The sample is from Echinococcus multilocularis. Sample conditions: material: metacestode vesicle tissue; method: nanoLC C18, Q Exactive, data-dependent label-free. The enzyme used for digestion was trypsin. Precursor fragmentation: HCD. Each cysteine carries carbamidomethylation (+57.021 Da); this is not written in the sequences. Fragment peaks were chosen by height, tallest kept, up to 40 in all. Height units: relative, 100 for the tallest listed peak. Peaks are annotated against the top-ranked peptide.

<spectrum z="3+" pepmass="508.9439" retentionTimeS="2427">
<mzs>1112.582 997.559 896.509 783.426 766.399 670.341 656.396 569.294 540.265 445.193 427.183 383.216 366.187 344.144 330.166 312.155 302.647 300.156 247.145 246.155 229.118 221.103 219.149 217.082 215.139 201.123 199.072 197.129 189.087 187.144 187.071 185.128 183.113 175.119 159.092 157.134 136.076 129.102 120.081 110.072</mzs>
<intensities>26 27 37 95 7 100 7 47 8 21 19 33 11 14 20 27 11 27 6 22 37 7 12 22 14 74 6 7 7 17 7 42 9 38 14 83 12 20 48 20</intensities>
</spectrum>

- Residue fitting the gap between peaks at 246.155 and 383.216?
  The spacing comes out at 137.061. That corresponds to histidine (H), residue mass 137.059.

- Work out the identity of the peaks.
    175.119 y1 +R
  246.155 y2 +A
  383.216 y3 +H
  569.294 y4 +W
  670.341 y5 +T
  783.426 y6 +L
  896.509 y7 +L
  997.559 y8 +T
  1112.582 y9 +D
  185.128 b2 +LA
  300.156 b3 +D
  366.187 y3-NH3
  766.399 y6-NH3
  157.134 a2
  187.071 internal-AD
  187.144 internal-TL-CO
  189.087 internal-DT-CO
  197.129 internal-TL-H2O
  199.072 internal-DT-H2O
  201.123 internal-DL-CO
  215.139 internal-TL
  217.082 internal-DT
  229.118 internal-DL
  312.155 internal-LDT-H2O
  330.166 internal-LDT
  344.144 internal-DLD
  445.193 internal-DLDT
  110.072 Imm-H
  159.092 Imm-W

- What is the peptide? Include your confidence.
  LADLDTLLTWHAR
Probability: 0.99
Other candidates: n/a

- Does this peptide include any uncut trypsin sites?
  No.

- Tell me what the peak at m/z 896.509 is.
  m/z 896.509 is identified as y7, representing the last 7 residues (LLTWHAR), charge 1+.